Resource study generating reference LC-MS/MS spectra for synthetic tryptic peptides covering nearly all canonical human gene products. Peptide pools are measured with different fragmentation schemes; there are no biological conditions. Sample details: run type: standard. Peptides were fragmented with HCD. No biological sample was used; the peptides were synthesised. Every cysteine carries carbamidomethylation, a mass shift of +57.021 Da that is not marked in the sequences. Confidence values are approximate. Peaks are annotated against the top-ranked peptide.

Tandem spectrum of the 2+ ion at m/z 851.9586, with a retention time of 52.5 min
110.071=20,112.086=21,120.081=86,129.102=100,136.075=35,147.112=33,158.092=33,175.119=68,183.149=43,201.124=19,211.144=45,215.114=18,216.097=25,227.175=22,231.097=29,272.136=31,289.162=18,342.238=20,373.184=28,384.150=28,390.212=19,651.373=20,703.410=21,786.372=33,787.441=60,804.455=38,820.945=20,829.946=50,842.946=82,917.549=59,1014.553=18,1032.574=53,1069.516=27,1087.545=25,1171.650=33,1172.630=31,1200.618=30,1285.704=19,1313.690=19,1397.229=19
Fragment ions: 842.946 precursor-H2O(2+), 175.119 y1, 787.441 y15(2+), 917.549 y9, 1032.574 y10, 804.455 y8, 1171.650 y11-NH3, 786.372 b7, 158.092 y1-NH3, 1172.630 a11, 272.136 y3-NH3, 1200.618 b11, 373.184 y4-NH3, 384.150 b4-H2O, 1069.516 b10-H2O, 1087.545 b10, 216.097 NT internal, 227.175 LL internal, 112.086 imm(R-NH3), 703.410 y7, 651.373 y12(2+), 390.212 y4, 1313.690 b12, 201.124 SL internal, 1285.704 a12, 1014.553 y10-H2O, 289.162 y3, 215.114 y2-NH3
Putative peptide: EGNTLRDLTSLLTGGR - firm, 99%
Modifications: none
Matched intensity: 64%
Neutral mass: 1701.903 Da